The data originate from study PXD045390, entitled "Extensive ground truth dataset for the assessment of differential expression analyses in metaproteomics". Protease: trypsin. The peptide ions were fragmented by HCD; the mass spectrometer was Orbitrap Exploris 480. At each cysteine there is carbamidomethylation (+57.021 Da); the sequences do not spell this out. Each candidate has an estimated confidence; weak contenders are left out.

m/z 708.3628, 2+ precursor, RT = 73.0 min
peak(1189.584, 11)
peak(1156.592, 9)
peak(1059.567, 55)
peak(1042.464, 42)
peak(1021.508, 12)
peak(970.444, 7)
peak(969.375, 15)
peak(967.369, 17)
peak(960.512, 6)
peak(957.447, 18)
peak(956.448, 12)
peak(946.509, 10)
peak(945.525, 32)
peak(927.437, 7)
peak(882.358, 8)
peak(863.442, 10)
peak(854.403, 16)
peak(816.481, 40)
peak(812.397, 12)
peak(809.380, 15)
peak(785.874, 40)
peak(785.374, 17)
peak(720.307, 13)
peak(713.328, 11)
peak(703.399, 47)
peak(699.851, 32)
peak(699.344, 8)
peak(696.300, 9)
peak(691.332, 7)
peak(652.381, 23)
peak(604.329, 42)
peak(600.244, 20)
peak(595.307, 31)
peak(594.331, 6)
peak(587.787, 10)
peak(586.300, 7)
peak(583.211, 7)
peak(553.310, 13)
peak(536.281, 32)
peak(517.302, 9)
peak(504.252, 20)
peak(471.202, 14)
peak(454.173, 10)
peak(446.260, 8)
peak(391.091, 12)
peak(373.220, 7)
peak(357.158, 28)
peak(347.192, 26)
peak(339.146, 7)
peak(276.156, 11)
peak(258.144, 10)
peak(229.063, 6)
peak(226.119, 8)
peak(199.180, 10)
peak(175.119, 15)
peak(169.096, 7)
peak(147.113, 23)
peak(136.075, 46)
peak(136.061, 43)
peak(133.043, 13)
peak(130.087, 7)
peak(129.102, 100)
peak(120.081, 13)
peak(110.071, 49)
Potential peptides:
* MN[Ammonia-loss]KNELVSAVAEK [more likely than not]
Labelled peaks:
- 129.102: y1-H2O
- 130.087: y1-NH3
- 147.113: y1
- 229.063: b2
- 258.144: y2-H2O
- 276.156: y2
- 339.146: b3-H2O
- 347.192: y3
- 357.158: b3
- 446.260: y4
- 454.173: b4-NH3
- 471.202: b4
- 517.302: y5
- 594.331: y11 2+
- 600.244: b5
- 604.329: y6
- 696.300: b6-NH3
- 699.851: precursor-NH3 2+
- 703.399: y7
- 713.328: b6
- 812.397: b7
- 816.481: y8
- 945.525: y9
- 1059.567: y10